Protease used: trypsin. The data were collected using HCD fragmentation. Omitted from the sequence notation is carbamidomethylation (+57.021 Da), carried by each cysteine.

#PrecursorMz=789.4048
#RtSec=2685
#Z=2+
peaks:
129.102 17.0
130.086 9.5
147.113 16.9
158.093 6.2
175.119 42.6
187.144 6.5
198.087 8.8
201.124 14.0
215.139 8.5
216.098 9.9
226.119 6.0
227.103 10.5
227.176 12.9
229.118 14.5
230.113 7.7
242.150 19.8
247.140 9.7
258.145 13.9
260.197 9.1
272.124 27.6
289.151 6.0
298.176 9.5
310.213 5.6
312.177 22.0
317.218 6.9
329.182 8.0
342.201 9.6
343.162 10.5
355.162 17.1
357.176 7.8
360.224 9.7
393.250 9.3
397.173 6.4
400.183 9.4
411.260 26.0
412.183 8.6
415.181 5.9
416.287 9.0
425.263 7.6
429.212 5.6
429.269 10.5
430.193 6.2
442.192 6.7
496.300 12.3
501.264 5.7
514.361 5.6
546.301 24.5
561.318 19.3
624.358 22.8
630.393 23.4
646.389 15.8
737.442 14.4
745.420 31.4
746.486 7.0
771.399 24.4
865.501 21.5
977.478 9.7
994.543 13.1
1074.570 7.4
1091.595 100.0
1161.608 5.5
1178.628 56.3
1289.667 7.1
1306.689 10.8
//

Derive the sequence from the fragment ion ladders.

Neutral mass 1576.795 Da (precursor m/z 789.4048, 2+).

y ladder as read from the C-terminus, with water plus a proton (19.018) as the base:
y1 175.119: +156.101 = R
y2 312.177: +137.058 = H
y3 425.263: +113.086 = L/I
y4 496.300: +71.037 = A
y5 624.358: +128.058 = Q
y6 737.442: +113.084 = L/I
y7 865.501: +128.059 = Q
y8 994.543: +129.042 = E
y9 1091.595: +97.052 = P
y10 1178.628: +87.033 = S
y11 1306.689: +128.061 = Q
What is left from the last y ion to MH+: 271.11 = perhaps D + R (order unknown)

b-ion ladder, read starting at the N-terminus, from a single proton (1.007):
b2 272.124: +271.117 = perhaps D + R (order unknown)
b3 400.183: +128.059 = Q

That gives <gap 271.117>QSPEQLQALHR; these steps do not settle the rest. Mass does not tell L from I, so L stands for either.

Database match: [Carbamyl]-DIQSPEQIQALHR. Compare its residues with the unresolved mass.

271.117: [Carbamyl]-DI, 271.117 by calculation
Whole peptide: calculated 1576.796 Da, measured 1576.795.

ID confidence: 99%
Peak annotations: 175.119 y1; 312.177 y2; 425.263 y3; 496.300 y4; 624.358 y5; 737.442 y6; 865.501 y7; 994.543 y8; 1091.595 y9; 546.301 y9++; 1178.628 y10; 1306.689 y11; 272.124 b2; 400.183 b3; 158.093 y1-NH3; 1074.570 y9-NH3; 1161.608 y10-NH3; 1289.667 y11-NH3; 198.087 int QS-H2O; 216.098 int QS; 227.103 int PE; 242.150 int IQ; 329.182 int IQS; 355.162 int PEQ; 442.192 int QSPE